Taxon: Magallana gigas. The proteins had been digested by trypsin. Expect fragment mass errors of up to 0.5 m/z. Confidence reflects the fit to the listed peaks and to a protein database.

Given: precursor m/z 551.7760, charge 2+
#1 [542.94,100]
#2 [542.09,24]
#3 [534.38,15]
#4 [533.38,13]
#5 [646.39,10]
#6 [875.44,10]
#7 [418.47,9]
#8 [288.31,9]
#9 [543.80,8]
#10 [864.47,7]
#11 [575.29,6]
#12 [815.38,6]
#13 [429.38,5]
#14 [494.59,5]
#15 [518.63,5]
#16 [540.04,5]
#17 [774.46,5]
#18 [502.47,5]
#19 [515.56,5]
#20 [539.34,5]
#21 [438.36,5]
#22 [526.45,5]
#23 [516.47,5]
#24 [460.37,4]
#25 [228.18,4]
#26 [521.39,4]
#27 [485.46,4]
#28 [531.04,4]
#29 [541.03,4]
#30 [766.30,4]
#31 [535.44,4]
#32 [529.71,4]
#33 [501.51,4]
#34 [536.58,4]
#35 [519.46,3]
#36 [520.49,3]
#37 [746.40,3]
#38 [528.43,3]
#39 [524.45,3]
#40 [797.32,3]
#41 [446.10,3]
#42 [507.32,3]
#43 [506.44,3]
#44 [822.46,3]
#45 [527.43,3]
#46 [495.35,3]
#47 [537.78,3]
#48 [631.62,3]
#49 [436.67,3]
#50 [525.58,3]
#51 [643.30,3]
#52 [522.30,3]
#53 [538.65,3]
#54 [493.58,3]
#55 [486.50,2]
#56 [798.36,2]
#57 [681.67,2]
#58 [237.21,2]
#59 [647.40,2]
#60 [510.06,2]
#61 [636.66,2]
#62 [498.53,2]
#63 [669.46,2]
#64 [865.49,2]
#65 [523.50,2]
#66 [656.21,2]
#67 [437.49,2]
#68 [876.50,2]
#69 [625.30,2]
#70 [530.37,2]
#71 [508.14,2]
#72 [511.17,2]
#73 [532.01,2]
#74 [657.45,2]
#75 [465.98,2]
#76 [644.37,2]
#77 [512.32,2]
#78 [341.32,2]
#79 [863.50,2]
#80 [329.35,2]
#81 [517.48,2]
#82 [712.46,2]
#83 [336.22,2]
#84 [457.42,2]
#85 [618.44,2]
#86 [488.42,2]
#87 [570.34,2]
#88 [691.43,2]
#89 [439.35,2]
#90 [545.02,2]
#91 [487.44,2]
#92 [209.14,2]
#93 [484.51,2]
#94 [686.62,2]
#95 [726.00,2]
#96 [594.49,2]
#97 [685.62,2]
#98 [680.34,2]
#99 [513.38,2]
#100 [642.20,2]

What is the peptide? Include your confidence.
LNTQADGDIR, firm, 99%

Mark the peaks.
460.37	y4+
575.29	y5+
646.39	y6+
774.46	y7+
875.44	y8+
228.18	b2+
528.43	b5+
643.30	b6+
815.38	b8+
625.30	b6-H2O+
288.31	y2+ or y5++
542.94	precursor-H2O++
647.40	y6+ isotope
876.50	y8+ isotope

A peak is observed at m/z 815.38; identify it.
The annotation at m/z 815.38 is b8+, which stands for the first 8 residues (LNTQADGD), charge 1+.

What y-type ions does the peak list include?
y4, y5, y6, y7 and y8.

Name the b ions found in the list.
b2, b5, b6 and b8.

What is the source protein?
Vacuolar protein sorting-associated protein 13A (A0A8W8JIM8), residues 1530 to 1539 (other genes whose proteins hold it: 4).